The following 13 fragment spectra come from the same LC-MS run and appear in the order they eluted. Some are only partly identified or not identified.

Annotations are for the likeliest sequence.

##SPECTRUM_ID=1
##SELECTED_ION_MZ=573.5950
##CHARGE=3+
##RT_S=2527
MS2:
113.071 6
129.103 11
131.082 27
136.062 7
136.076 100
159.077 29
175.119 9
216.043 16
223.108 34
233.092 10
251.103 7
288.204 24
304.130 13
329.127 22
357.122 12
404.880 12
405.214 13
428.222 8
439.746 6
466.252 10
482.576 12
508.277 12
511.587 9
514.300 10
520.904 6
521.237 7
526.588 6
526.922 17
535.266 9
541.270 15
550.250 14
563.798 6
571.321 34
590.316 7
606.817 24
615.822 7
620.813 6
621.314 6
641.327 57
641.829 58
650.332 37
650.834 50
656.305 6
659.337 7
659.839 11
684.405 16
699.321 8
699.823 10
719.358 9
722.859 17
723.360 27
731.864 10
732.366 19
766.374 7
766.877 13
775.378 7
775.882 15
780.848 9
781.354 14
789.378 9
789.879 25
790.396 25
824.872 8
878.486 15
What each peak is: y1 +R 175.119, y2 +L 288.204, y4 +PE 514.300, y5 +G 571.321, y6 +L 684.405, y8 +GH 878.486, y8²⁺ 439.746, y9²⁺ +H 508.277, y12²⁺ +SS[+79.9663]Q 699.321, y13²⁺ +Y 780.848, y13³⁺ 520.904, b2 +AS 159.077, y10-NH3²⁺ 563.798, y11-H3PO4²⁺ 606.817, y12-H3PO4²⁺ 650.332, y13-H3PO4²⁺ 731.864, y14-H3PO4²⁺ 775.378, b3-H2O 304.130, a2 131.082, imm(Y) 136.076, y13³⁺ 13C 521.237, y12-H3PO4²⁺ 13C 650.834, y12²⁺ 13C 699.823, y13²⁺ 13C 781.354
Call: ASYSS[+79.9663]QHGHLGPELR
How sure: 0.75
Not ruled out: ASYS[+79.9663]SQHGHLGPELR, probability 0.25

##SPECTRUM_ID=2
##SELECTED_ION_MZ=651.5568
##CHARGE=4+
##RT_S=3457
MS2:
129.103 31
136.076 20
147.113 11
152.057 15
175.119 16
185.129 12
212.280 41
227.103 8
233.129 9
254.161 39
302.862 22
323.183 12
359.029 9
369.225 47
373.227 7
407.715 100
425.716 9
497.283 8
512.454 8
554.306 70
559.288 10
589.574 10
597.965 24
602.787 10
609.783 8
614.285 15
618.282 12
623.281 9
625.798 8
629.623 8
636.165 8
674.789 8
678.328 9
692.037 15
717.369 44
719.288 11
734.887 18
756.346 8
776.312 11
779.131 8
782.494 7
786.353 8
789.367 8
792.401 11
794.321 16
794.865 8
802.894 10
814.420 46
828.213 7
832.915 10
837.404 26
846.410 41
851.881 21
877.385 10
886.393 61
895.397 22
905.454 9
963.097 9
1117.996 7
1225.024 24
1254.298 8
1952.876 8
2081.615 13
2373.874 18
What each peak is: y1 +R 175.119, y3 +PP 369.225, y4 +Q 497.283, y5 +G 554.306, y6 +Y 717.369, y7 +P 814.420, y7²⁺ 407.715, y14²⁺ 734.887, y15²⁺ +D 792.401, y17²⁺ +PE 905.454, b2 +RP 254.161, b8 794.321, b13²⁺ 674.789, b17²⁺ 851.881, b18²⁺ +S 895.397, b19³⁺ +P 629.623, b22²⁺ +YGQ 1117.996, b3-H3PO4 323.183, b7-H2O 719.288, b8-H2O 776.312, b13-H3PO4²⁺ 625.798, b17-H3PO4²⁺ 802.894, b18-H3PO4²⁺ 846.410, b18-H2O²⁺ 886.393, internal PE 227.103, imm(Y) 136.076
Call: RPS[+79.9663]GTGTGPEDGRPSLGSPYGQPPR
How sure: 0.75
Not ruled out: RPSGT[+79.9663]GTGPEDGRPSLGSPYGQPPR, probability 0.20

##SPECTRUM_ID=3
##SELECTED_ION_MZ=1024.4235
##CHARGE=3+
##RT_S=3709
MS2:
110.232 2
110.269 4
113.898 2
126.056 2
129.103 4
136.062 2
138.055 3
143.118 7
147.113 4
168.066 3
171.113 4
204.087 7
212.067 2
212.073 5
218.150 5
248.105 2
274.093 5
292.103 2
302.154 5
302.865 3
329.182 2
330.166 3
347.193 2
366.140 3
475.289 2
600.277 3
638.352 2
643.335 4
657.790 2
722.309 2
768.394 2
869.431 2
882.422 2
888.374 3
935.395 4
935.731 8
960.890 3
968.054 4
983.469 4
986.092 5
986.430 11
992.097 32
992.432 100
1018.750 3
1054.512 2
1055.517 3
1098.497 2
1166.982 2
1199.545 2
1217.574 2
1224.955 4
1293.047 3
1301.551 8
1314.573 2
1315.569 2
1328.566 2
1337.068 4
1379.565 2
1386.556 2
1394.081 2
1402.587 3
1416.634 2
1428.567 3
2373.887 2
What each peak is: y1 +K 147.113, y2 +A 218.150, y3 +E 347.193, y4 +K 475.289, y5 +Y 638.352, y7 +DE 882.422, y8 +T 983.469, y9 +D 1098.497, y10 +T 1199.545, y10²⁺ 600.277, y11 +D 1314.573, y11²⁺ 657.790, y12²⁺ +E 722.309, b2 +GL 171.113, b3 +M 302.154, b7 643.335, b9 +PE 869.431, b11 +GQ 1054.512, b12 +Y 1217.574, y1-H2O 129.103, y3-H2O 329.182, y3-NH3 330.166, a2 143.118, parent-NH3³⁺ 1018.750, y11 13C 1315.569
Call: GLMAGGRPEGQYS[+79.9663]EDEDTDTDEYKEAK
How sure: 0.95
Modified residues: phosphorylation on S13 | Precursor error: +3.2 ppm | Residues whose order the peaks leave open: G1-L2, A4-R7, P8-E9, G10-Q11, S13-D15, D21-E22

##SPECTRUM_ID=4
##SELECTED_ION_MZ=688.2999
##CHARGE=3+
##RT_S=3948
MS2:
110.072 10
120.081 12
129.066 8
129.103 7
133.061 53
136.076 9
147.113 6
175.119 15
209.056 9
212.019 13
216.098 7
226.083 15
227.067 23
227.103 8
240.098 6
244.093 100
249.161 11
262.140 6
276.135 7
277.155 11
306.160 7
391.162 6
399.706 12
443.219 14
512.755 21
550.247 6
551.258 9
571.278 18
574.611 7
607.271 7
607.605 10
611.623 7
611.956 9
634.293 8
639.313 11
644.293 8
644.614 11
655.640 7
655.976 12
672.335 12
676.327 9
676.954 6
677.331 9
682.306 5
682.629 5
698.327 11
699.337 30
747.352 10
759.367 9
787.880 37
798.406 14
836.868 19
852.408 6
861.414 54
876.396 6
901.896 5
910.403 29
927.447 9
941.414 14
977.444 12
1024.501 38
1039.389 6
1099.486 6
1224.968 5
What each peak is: y1 +R 175.119, y2 +M 306.160, y3 +H 443.219, y4 +Q 571.278, y5 +Q 699.337, y6 +V 798.406, y6²⁺ 399.706, y7 +E 927.447, y8 +P 1024.501, y8²⁺ 512.755, y14²⁺ 836.868, y15²⁺ +F 910.403, y15³⁺ 607.271, b2 +DQ 244.093, b3 +F 391.162, b9 1039.389, y11-H3PO4²⁺ 672.335, y13-H3PO4²⁺ 759.367, y14-H3PO4²⁺ 787.880, y15-H3PO4²⁺ 861.414, y15-NH3²⁺ 901.896, b2-H2O 226.083, b2-NH3 227.067, b9-H3PO4 941.414, a2 216.098, parent-H3PO4³⁺ 655.640, parent-NH3³⁺ 682.629, internal PE 227.103, internal QF 276.135, imm(H) 110.072, imm(F) 120.081, y15³⁺ 13C 607.605, parent-H3PO4³⁺ 13C 655.976
Call: DQFGSSHS[+79.9663]LPEVQQHMR
How sure: 0.85
Not ruled out: DQFGSS[+79.9663]HSLPEVQQHMR, probability 0.10
Modified residues: phosphorylation on S8 | Precursor error: +2.5 ppm | Residues whose order the peaks leave open: D1-Q2, G4-L9

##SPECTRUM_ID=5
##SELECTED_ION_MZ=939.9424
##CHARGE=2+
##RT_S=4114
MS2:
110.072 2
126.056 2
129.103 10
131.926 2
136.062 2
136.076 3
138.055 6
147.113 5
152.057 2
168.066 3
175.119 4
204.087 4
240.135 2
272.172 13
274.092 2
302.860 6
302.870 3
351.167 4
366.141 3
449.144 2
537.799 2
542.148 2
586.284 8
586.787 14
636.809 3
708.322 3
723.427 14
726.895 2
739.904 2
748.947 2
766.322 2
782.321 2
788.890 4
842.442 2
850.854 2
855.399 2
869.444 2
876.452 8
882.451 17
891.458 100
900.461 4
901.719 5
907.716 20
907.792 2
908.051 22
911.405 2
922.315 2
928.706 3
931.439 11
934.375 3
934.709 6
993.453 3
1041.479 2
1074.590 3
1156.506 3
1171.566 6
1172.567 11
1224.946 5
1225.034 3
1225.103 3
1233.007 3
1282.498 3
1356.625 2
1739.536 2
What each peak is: y1 +R 175.119, y2 +P 272.172, y6 723.427, y10 1171.566, y10²⁺ 586.284, y11²⁺ +T 636.809, b7 708.322
Call: STDVGFTPPSS[+79.9663]PPTRPR
How sure: 0.80
Not ruled out: STDVGFTPPS[+79.9663]SPPTRPR, probability 0.10

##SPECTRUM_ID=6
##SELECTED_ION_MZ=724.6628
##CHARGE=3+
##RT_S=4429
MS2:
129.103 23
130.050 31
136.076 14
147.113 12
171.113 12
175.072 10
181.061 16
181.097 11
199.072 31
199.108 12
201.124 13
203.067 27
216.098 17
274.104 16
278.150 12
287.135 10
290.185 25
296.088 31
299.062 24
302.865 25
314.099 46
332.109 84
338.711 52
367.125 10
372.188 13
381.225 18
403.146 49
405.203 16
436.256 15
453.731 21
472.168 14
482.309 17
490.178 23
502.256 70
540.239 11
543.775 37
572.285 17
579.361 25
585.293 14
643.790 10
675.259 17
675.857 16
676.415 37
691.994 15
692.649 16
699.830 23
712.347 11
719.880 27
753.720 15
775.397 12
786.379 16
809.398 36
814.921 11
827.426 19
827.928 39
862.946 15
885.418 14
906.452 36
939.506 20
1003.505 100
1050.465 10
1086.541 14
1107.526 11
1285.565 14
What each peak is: y1 +K 147.113, y3 +PH 381.225, y6 +PSM[+15.9949] 712.347, y7 +P 809.398, y7²⁺ 405.203, y8 +P 906.452, y8²⁺ 453.731, y9 +P 1003.505, y9²⁺ 502.256, y11 +TT[+79.9663] 1285.565, y12²⁺ +I 699.830, y16²⁺ 885.418, b1 +[+42.0106]-S 130.050, b3 +SD 332.109, b4 +A 403.146, b5 +S 490.178, b7 +QG 675.259, y1-H2O 129.103, y9-CH4SO 939.506, y10-H3PO4 1086.541, y10-H3PO4²⁺ 543.775, b2-H2O 199.072, b3-H2O 314.099, b5-H2O 472.168, internal SD-CO 175.072, internal SD 203.067, internal SQ 216.098, internal SDA 274.104, internal ASQ 287.135, internal SQGV 372.188
Call: [+42.0106]-SSDASQGVITT[+79.9663]PPPPSM[+15.9949]PHK
How sure: 0.98
Modified residues: acetylation on the N-terminus, phosphorylation on T11 and oxidation on M17 | Precursor error: +2.7 ppm | Residues whose order the peaks leave open: S2-D3, Q6-G7, T10-T11, P15-M17, P18-H19

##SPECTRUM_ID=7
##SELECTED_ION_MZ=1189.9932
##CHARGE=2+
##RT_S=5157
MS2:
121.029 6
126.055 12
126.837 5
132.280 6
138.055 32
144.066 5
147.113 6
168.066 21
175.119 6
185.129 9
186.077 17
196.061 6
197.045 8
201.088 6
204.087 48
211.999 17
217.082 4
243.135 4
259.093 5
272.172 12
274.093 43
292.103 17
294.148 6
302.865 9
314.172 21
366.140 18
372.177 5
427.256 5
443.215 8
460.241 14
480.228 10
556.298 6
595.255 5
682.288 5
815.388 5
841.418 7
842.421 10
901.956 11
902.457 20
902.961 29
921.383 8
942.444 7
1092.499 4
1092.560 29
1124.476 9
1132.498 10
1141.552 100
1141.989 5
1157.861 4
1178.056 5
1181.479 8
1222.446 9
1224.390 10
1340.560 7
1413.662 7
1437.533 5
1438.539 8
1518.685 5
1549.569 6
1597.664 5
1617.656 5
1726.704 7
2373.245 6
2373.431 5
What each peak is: y1 +K 147.113, y2 +M[+15.9949] 294.148, y3 +W 480.228, y4 +D 595.255, y5 +S 682.288, y10 1222.446, y12 +SQ 1437.533, b2 +IA 185.129, b3 +E 314.172, b4 +L 427.256, b5 +E 556.298, b8 +EEQ 942.444, y10-H3PO4 1124.476, parent-NH3²⁺ 1181.479, y12 13C 1438.539
Call: IAELEEEQSQGSTT[+79.9663]NSDWM[+15.9949]K
How sure: 0.30
Not ruled out: IAELEEEQSQGS[+79.9663]TTNSDWM[+15.9949]K, probability 0.30; IAELEEEQSQGST[+79.9663]TNSDWM[+15.9949]K, probability 0.30

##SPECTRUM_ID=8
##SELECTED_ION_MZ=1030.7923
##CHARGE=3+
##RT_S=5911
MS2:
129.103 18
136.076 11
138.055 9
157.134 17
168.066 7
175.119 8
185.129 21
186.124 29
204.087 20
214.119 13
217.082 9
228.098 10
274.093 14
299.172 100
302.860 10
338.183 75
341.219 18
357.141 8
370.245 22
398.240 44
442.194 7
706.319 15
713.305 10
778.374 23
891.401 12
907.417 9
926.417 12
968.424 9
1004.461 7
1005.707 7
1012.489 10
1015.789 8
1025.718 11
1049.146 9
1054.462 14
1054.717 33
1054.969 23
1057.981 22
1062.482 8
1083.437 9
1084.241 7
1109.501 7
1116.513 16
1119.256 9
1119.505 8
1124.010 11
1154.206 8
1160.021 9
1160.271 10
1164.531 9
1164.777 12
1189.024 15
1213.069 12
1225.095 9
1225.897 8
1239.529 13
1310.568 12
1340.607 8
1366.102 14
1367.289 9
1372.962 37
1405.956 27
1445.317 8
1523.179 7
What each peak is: y3 +PPK 341.219, y6 +PST[+79.9663] 706.319, y9 +DFD 1083.437, y11 +GV 1239.529, b13 1310.568, b14²⁺ +D 713.305, b19²⁺ 926.417, b21²⁺ +GV 1004.461, y1-H2O 129.103, y21-NH3²⁺ 1054.462, imm(Y) 136.076, y21-NH3²⁺ 13C 1054.969
Call: GSHHPDYTALSSGDLGGQAGVDFDPST[+79.9663]PPK
How sure: 0.40
Not ruled out: GSHHPDYTALSSGDLGGQAGVDFDPS[+79.9663]TPPK, probability 0.20

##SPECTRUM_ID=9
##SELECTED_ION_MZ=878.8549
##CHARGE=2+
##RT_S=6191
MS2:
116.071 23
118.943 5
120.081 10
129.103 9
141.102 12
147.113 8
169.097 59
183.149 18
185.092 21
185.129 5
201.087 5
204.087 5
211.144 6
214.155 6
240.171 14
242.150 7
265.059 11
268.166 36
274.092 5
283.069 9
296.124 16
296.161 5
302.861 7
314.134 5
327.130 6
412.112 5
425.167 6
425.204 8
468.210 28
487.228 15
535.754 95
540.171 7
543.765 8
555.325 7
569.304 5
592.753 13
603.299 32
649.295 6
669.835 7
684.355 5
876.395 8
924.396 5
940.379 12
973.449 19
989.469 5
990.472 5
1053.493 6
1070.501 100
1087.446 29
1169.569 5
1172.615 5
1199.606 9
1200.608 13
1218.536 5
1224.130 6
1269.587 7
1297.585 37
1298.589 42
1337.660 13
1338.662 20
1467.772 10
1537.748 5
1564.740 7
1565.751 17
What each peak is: y1 +P 116.071, y2 +S[+79.9663] 283.069, y3 +E 412.112, y4 +Q 540.171, b2 +QL 242.150, b6 684.355, y2-H3PO4 185.092, y2-H2O 265.059, y3-H3PO4 314.134, b3-NH3 296.161, b4-NH3 425.204, a2 214.155
Call: QLAELETEDGMQES[+79.9663]P
How sure: 0.90
Modified residues: phosphorylation on S14 | Precursor error: +2.4 ppm | Residues whose order the peaks leave open: Q1-L2, A3-E6, T7-M11

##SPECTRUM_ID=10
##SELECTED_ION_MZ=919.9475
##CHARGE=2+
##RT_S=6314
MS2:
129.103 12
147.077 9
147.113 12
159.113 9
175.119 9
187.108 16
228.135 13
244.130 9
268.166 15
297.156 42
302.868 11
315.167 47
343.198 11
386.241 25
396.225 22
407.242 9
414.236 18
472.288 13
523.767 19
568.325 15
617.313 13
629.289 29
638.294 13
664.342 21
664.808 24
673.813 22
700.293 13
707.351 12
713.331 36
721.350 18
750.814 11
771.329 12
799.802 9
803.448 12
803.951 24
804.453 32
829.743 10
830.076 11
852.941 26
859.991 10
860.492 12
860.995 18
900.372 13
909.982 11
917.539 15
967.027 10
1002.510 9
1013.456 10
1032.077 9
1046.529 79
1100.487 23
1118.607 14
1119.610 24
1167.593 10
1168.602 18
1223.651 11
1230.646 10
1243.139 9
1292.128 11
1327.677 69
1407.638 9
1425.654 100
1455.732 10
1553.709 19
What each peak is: y1 +K 147.113, y6 700.293, y7 +A 771.329, y8 +E 900.372, y9 +L 1013.456, y10 +S 1100.487, y12²⁺ +DL 664.808, y13 +P 1425.654, y13²⁺ 713.331, y15 +GA 1553.709, b2 +VS 187.108, b4 +VG 343.198, b5 +A 414.236, y1-H2O 129.103, y4-H3PO4 386.241, y10-H3PO4 1002.510, y13-H3PO4 1327.677, y13-H2O 1407.638, y13-H3PO4²⁺ 664.342, y15-H3PO4 1455.732, b3-H2O 268.166, b5-H2O 396.225, a2 159.113, internal VGA 228.135, internal SVG 244.130, internal SVGA 315.167
Call: VSVGAPDLSLEASEGS[+79.9663]IK
How sure: 0.90
Not ruled out: VSVGAPDLSLEAS[+79.9663]EGSIK, probability 0.10
Modified residues: phosphorylation on S16 | Precursor error: +5.1 ppm | Residues whose order the peaks leave open: V1-S2, D7-L8, S13-I17

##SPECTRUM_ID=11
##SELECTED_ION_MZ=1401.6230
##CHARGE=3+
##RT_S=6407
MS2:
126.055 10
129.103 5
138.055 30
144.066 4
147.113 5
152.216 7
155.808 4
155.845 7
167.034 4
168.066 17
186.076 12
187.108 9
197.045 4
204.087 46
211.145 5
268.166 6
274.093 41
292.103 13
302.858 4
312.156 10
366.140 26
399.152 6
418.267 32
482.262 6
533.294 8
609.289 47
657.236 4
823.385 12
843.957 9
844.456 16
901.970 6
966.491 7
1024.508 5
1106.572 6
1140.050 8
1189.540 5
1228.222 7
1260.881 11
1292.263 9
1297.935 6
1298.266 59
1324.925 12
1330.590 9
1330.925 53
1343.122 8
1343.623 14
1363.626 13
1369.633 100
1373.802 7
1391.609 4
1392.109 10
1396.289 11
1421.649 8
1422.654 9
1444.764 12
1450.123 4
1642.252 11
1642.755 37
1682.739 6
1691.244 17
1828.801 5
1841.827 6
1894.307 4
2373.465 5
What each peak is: y1 +K 147.113, y4 +GTI 418.267, y5 +D 533.294, y11 1106.572, y14 +PLQ 1444.764, y16²⁺ +NK 843.957, y25²⁺ 1391.609, b3 +DVP 312.156, b5 +LG 482.262, b8 +PED 823.385, b13 1421.649, y1-H2O 129.103, a2 187.108, y16²⁺ 13C 844.456, y25²⁺ 13C 1392.109, b13 13C 1422.654
Call: DVPLGPEDPKEEDGSFDY[+79.9663]SDEDNKPLQGSQTSLDGTIK
How sure: 0.40
Not ruled out: DVPLGPEDPKEEDGS[+79.9663]FDYSDEDNKPLQGSQTSLDGTIK, probability 0.25; DVPLGPEDPKEEDGSFDYS[+79.9663]DEDNKPLQGSQTSLDGTIK, probability 0.20

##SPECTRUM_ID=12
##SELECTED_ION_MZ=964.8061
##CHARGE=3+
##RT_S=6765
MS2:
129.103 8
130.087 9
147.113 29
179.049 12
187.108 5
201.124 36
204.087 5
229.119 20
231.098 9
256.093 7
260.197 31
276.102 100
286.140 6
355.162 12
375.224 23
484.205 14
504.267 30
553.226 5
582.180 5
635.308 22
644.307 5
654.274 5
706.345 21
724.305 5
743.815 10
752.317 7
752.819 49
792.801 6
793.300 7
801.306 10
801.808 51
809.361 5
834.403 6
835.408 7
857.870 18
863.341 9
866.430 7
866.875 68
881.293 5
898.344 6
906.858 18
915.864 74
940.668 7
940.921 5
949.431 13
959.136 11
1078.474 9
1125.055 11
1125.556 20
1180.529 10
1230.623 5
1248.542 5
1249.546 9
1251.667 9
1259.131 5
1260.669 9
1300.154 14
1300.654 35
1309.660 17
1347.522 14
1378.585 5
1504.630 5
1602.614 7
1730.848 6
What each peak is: y1 +C[+57.0215] 179.049, y2 +P 276.102, y6 644.307, b2 +TE 231.098, b19²⁺ 1125.055, b15-H3PO4 1730.848, b23-H2O²⁺ 1300.154, b23-NH3²⁺ 1300.654, parent-NH3³⁺ 959.136, b19²⁺ 13C 1125.556
Call: TEVSSSIYFHKPRES[+79.9663]PPLLPLGTPC[+57.0215]
How sure: 0.25
Not ruled out: TEVS[+79.9663]SSIYFHKPRESPPLLPLGTPC[+57.0215], probability 0.20; TEVSS[+79.9663]SIYFHKPRESPPLLPLGTPC[+57.0215], probability 0.10

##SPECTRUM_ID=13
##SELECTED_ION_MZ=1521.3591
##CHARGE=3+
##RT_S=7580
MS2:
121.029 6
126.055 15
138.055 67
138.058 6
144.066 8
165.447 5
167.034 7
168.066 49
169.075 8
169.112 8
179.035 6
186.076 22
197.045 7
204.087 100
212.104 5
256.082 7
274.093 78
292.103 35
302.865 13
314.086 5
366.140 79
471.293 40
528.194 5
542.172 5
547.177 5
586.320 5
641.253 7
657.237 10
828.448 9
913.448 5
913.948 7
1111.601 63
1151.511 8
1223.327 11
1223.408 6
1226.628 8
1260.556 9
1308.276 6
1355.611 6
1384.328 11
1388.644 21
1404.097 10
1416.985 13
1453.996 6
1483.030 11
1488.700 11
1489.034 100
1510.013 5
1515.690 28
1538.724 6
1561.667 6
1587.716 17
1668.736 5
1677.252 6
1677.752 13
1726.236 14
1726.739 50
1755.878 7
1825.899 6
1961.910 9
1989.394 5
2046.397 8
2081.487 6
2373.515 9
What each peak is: y4 471.293, y5 +D 586.320, y7 +LE 828.448, y10 +PSV 1111.601, y11 +D 1226.628, y15 1755.878, y28²⁺ 1587.716, b6 641.253, b11 1260.556, b12 +K 1388.644, b16 1825.899, b16²⁺ 913.448, b20²⁺ 1151.511, b25²⁺ 1404.097, b27²⁺ +WE 1561.667, b29²⁺ +TL 1668.736, b30²⁺ +D 1726.236, b36²⁺ 2046.397, y28-H3PO4²⁺ 1538.724, b30-H3PO4²⁺ 1677.252, parent-H3PO4³⁺ 1488.700, parent-NH3³⁺ 1515.690, b16²⁺ 13C 913.948, b30-H3PO4²⁺ 13C 1677.752, b30²⁺ 13C 1726.739
Call: GQEPNDTNQYLKPPSRPS[+79.9663]PDSSESDWETLDPSVLEDPNLK
How sure: 0.70
Not ruled out: GQEPNDTNQYLKPPSRPSPDSS[+79.9663]ESDWETLDPSVLEDPNLK, probability 0.05; GQEPNDTNQYLKPPSRPSPDS[+79.9663]SESDWETLDPSVLEDPNLK, probability 0.05

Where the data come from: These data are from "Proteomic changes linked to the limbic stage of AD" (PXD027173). Sampled organism(s): Homo sapiens. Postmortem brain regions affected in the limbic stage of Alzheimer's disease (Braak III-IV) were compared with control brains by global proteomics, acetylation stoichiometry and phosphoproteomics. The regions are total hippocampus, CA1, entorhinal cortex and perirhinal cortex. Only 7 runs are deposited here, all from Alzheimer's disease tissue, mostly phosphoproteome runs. Experimental condition: material: brain tissue, entorhinal cortex; clinical group: Alzheimer's disease (Braak stage III-IV); extract: Fe(III)-IMAC phosphopeptide enrichment. The proteins had been digested by trypsin. The instrument was Q Exactive HF, and the fragmentation method was HCD.